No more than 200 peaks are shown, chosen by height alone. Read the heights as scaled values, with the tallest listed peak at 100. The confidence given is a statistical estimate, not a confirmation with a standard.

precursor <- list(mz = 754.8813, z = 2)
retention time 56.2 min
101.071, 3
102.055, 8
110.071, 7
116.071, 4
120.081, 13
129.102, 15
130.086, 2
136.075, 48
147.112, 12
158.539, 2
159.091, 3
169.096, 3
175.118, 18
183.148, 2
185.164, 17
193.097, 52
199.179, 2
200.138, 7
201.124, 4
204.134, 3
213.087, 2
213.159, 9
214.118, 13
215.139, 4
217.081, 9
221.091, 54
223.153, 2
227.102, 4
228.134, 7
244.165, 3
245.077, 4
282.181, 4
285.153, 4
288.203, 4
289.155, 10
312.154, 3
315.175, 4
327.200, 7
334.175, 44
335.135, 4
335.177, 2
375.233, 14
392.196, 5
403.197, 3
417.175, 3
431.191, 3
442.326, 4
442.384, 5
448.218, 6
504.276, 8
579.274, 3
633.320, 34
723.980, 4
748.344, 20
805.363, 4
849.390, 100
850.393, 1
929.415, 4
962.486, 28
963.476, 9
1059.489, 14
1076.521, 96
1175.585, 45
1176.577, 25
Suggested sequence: GYIVNITDEESLR (confidence 99%)
Mods: none | Chemical formula: C65H105N17O24 | Precursor error: -2.5 ppm | Intensity explained: 75% | Bonds covered: 10 of 12 | Precursor neutral mass: 1507.748 Da
Peak identities: imm E 102.055 | imm Y 136.075 | y(1) 175.118 | int IV-CO 185.164 | a(2) 193.097 | int NI-CO 200.138 | int SL 201.124 | int IV 213.159 | int VN 214.118 | int IT 215.139 | int TD 217.081 | b(2) 221.091 | int NI 228.134 | int DE 245.077 | y(2) 288.203 | int IVN 327.200 | b(3) 334.175 | b(3) M+1 335.177 | y(3) 375.233 | y(4) 504.276 | y(5) 633.320 | y(6) 748.344 | y(7) 849.390 | y(7) M+1 850.393 | y(9)-NH3 1059.489 | y(9) 1076.521 | y(10) 1175.585

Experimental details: Conditions of this sample: material: cell pellet. Protease for the digest: trypsin. Instrument = Q Exactive.